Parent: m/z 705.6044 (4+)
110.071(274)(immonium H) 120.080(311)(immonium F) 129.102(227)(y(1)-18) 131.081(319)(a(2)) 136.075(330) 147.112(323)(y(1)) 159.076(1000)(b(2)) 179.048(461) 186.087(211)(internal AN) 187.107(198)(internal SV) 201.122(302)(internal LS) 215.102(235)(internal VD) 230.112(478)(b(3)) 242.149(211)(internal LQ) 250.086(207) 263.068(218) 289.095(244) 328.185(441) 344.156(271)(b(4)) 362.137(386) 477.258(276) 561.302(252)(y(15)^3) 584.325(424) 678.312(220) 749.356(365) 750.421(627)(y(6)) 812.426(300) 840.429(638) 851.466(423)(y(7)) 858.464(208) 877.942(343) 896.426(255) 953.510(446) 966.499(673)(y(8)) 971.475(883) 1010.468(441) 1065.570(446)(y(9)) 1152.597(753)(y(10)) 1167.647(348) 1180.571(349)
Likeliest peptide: TGANPGFHEAVGDTLSLSVDTPQHLQK
Match confidence: probable, 90%
Error: -0.0 ppm; Share of listed intensity explained: 49%; Measured neutral mass: 2818.388 Da

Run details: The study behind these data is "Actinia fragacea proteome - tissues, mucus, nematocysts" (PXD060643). Derived from Actinia fragacea. Recorded for this sample: extract: SDT buffer protein extract, trypsin digest. Protease used: trypsin. The instrument was Q Exactive HF.